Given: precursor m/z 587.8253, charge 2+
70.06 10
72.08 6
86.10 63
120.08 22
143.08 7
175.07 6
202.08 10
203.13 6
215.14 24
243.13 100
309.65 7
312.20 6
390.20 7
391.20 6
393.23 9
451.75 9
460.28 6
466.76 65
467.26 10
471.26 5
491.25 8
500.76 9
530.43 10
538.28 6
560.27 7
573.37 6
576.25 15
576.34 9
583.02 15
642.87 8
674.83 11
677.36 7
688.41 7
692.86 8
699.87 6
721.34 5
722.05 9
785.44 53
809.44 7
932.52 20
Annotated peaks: {"Imm-P": 70.06, "Imm-V": 72.08, "Imm-L/I": 86.10, "Imm-F": 120.08, "a(2)": 215.14, "b(2)": 243.13, "b(3)": 390.20, "y(7) 2+": 393.23, "y(4)": 460.28, "y(8) 2+": 466.76, "y(5)": 573.37, "y(6)": 688.41, "y(7)": 785.44, "y(8)": 932.52}
Leading candidate: IEFPDISVVR
Probability correct: 0.98
Close rivals: n/a
PTMs: none; Monoisotopic mass: 1173.6394 Da; Explained intensity: 65%; Bond coverage: 5 of 9; Source protein: C2 domain-containing protein (L484_001485, W9R3I4); Precursor neutral mass: 1173.636 Da

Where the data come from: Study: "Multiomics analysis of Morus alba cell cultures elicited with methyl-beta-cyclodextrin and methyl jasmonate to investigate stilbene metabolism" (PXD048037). The sample derives from Morus alba. Sample details: material: suspension culture cells; extract: total protein, phenol extraction, tryptic digest. Protease used: trypsin. Instrument = 6550 iFunnel Q-TOF LC/MS; fragmentation = CID.